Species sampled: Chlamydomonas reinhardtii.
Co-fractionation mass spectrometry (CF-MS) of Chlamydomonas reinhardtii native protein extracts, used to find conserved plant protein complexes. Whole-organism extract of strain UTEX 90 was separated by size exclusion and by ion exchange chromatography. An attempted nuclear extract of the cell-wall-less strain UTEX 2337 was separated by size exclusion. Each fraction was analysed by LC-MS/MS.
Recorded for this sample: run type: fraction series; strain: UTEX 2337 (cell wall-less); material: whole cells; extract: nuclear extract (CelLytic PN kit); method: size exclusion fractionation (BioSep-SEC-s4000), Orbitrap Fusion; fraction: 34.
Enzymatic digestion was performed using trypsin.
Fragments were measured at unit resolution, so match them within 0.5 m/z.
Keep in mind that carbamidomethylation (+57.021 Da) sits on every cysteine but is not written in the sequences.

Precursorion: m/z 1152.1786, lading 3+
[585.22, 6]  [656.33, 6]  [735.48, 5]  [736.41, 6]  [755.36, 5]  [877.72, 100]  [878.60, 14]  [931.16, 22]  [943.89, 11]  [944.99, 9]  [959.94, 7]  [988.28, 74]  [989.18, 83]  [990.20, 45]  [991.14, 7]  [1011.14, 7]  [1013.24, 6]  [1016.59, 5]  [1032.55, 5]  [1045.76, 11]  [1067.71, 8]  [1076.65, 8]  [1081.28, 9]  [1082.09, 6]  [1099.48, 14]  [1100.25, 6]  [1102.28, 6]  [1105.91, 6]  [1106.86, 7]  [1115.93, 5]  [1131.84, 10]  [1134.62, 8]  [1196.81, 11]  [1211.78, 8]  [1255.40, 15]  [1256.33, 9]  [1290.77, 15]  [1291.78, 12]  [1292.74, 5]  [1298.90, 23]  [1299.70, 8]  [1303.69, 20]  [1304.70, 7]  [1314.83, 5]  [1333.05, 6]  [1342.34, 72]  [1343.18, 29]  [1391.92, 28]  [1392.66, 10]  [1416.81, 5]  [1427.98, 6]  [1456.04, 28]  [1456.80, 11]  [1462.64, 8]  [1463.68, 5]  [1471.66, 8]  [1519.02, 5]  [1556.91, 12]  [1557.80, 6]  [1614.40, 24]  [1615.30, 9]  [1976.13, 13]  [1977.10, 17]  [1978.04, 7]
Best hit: QVDSDGAVSSSCTADGGPPLHLPSSGGGGGGTGEEVR
Match probability: 90%
Molecular formula: C138H220N44O58S; Monoisotopic mass: 3453.5339 Da; Backbone bonds with an ion: 16 of 36; Species: Chlamydomonas reinhardtii; Measured neutral mass: 3453.514 Da; Order not fixed by the main ion series: Q1-V2, S4-D5, G6-A7, P18-H21, P23-S25, G26-R37
Marked peaks:
mz,ion
585.22,b_6-NH3
656.33,b_7-NH3
755.36,b_8-NH3
931.16,y_20²⁺
988.28,y_22²⁺
1011.14,b_21-H2O²⁺
1032.55,y_12
1045.76,y_23²⁺
1067.71,b_22-H2O²⁺
1081.28,y_24²⁺
1131.84,y_25²⁺
1211.78,y_26²⁺
1255.40,y_27²⁺
1298.90,y_28²⁺
1303.69,y_15
1304.70,y_15 iso1
1333.05,y_29-H2O²⁺
1342.34,y_29²⁺
1391.92,y_30²⁺
1416.81,y_16
1456.04,y_32²⁺
1556.91,y_34²⁺
1614.40,y_35²⁺